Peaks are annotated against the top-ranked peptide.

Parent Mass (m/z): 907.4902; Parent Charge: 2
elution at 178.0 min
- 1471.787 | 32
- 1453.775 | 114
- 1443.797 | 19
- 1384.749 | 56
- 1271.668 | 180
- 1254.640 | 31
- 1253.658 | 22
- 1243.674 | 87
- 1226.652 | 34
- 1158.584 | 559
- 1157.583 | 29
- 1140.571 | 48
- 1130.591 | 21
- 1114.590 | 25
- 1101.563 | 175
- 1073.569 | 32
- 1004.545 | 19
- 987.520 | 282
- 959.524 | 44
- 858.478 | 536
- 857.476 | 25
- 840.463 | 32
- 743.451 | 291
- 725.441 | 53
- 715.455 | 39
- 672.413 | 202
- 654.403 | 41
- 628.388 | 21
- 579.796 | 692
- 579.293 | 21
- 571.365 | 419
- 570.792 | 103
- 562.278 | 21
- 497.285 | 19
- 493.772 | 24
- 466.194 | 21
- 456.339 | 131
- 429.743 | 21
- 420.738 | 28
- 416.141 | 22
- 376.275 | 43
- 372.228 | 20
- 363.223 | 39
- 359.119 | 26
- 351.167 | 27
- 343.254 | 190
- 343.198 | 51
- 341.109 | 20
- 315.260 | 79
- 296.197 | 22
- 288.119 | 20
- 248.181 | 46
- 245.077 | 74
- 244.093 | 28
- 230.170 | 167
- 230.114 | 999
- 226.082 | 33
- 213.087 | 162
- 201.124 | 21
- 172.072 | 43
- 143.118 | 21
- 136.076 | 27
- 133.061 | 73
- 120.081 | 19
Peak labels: 133.061 = y1; 172.072 = int(NG); 201.124 = int(LS); 213.087 = y2-17; 226.082 = int(EN-18); 230.114 = y2; 230.170 = whole tag; 244.093 = int(EN); 245.077 = int(DE); 288.119 = int(DTA); 315.260 = a1; 341.109 = int(DEN-18); 343.198 = y3; 343.254 = b1; 359.119 = int(DEN); 416.141 = int(DENG); 456.339 = b2; 571.365 = b3; 654.403 = b4-18; 672.413 = b4; 715.455 = a5; 725.441 = b5-18; 743.451 = b5; 840.463 = b6-18; 858.478 = b6; 959.524 = a7; 987.520 = b7; 1073.569 = a8; 1101.563 = b8; 1130.591 = a9; 1140.571 = b9-18; 1158.584 = b9; 1243.674 = a10; 1253.658 = b10-18; 1254.640 = b10-17; 1271.668 = b10; 1384.749 = b11; 1443.797 = a12; 1453.775 = b12-18; 1471.787 = b12
Potential peptides:
- (tmt)-ILDTADENGLLSLPN (high)
PTMs: a TMT 6/10/11-plex tag on the N-terminus
Formula: C76[13C]4H133N18[15N]O28
Calculated monoisotopic mass: 1812.9672 Da
Share of listed intensity explained: 80%
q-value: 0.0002
Taxon: Homo sapiens
Measured neutral mass: 1812.966 Da
Stretches of unproven order: none

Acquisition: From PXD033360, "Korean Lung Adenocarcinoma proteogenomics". Sample organism: Homo sapiens. Conditions of this sample: material: lung tissue; clinical group: never-smoker lung adenocarcinoma without EGFR or ALK alteration; extract: tryptic peptides, high-pH reversed-phase fraction, global proteome; fraction: 10. Digestion protease: trypsin. Instrument = Q Exactive; fragmentation = HCD.